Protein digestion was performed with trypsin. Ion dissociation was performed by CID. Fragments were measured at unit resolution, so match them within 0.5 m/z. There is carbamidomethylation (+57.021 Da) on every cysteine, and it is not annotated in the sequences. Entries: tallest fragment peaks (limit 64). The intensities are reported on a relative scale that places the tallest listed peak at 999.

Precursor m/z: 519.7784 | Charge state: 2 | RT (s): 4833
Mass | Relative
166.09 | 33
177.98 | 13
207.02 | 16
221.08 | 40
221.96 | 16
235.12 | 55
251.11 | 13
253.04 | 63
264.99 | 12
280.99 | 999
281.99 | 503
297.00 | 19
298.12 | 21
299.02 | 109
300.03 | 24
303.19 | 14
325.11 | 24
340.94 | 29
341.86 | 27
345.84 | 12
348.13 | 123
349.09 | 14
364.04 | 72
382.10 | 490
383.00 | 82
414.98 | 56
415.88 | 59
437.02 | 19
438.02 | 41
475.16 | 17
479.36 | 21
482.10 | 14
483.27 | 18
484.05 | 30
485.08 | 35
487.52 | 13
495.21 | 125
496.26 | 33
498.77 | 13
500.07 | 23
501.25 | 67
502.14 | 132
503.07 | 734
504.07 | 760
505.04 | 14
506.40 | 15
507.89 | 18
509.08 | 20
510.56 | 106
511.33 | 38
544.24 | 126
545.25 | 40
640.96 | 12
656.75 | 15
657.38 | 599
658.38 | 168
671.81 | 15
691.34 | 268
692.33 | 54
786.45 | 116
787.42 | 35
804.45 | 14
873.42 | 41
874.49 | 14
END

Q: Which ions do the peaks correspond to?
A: 166.09: y1+ | 253.04: y2+ | 382.10: y3+ | 495.21: y4+ | 691.34: y6+ | 348.13: b3+ | 544.24: b5+ | 657.38: b6+ | 786.45: b7+ | 873.42: b8+ | 364.04: y3-H2O+ | 510.56: parent-H2O++ | 383.00: y3+ iso1 | 496.26: y4+ iso1 | 545.25: b5+ iso1 | 658.38: b6+ iso1 | 692.33: y6+ iso1 | 787.42: b7+ iso1 | 874.49: b8+ iso1

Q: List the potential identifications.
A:
1) AYLPVIESF, 0.99